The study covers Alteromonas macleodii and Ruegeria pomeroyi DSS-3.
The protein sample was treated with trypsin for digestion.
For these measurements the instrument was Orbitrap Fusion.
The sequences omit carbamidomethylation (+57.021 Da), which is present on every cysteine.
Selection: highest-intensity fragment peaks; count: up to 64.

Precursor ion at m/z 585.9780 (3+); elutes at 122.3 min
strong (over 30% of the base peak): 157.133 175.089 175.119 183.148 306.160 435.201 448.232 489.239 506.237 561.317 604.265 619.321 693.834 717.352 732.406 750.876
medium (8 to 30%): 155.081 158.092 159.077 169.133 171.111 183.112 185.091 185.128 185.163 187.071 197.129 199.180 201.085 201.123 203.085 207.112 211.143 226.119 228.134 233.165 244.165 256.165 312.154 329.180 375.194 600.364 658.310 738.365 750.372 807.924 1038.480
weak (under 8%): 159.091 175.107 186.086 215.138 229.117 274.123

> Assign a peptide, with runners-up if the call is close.
AMAGPLPVDTALLAEMR
Conf.: 99%

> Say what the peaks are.
y1 = 175.119, y4 = 506.237, y5 = 619.321, y2 = 306.160, a2 = 175.089, y6 = 732.406, y3 = 435.201, b2 = 203.085, y1-NH3 = 158.092, int. AGP = 226.119, int. PVD = 312.154, b3 = 274.123

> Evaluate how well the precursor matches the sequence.
The computed m/z is 585.9759; the error is therefore +3.6 ppm.

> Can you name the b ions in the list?
b2 and b3.

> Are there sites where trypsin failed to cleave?
None were missed.